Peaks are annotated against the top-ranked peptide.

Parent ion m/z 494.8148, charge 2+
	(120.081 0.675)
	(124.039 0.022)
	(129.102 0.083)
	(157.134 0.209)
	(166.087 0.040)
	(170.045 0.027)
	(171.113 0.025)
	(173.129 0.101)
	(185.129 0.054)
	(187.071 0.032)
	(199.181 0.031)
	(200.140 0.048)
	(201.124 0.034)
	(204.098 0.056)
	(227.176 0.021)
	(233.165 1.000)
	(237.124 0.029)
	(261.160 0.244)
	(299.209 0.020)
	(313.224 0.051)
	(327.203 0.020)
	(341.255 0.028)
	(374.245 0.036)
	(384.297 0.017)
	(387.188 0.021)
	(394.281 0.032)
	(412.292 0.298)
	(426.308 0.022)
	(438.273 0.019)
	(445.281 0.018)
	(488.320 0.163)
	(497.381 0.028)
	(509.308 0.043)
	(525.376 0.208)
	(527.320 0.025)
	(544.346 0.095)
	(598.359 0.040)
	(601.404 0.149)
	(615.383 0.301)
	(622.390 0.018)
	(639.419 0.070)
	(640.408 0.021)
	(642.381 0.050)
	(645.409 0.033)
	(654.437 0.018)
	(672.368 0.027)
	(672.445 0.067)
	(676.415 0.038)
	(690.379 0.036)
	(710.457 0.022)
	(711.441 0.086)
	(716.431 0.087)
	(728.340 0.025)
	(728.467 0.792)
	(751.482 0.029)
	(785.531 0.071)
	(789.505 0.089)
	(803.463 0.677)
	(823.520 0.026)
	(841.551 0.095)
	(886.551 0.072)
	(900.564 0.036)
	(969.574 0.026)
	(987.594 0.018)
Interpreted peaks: 233.165 a2, 728.467 y7, 120.081 Imm-F, 615.383 y6, 412.292 internal-LAKV, 261.160 b2, 157.134 internal-LA-CO, 841.551 y8, 544.346 y5, 711.441 y7-NH3, 785.531 b7, 672.445 b6, 204.098 y2, 185.129 internal-LA, 313.224 internal-LAK, 200.140 internal-AK, 598.359 y6-NH3, 374.245 b3, 187.071 y2-NH3, 199.181 internal-LL-CO, 341.255 internal-KVI, 527.320 y5-NH3, 426.308 internal-LLAK, 227.176 internal-LL, 299.209 internal-AKV, 327.203 internal-VIN, 654.437 b6-H2O, 445.281 b4
Candidate: FLLAKVINA
Est. probability: 99%
Mass error: +3.4 ppm
Stretches of unproven order: K5-V6, N8-A9

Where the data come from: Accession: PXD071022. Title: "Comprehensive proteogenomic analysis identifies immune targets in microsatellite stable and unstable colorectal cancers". Organism of origin: Homo sapiens. Sample details: material: primary tumor tissue (colon); clinical group: colorectal adenocarcinoma; extract: HLA class I peptides (W6/32 immunoprecipitation). No protease digestion was performed before the peptides were measured. MS instrument: Orbitrap Ascend.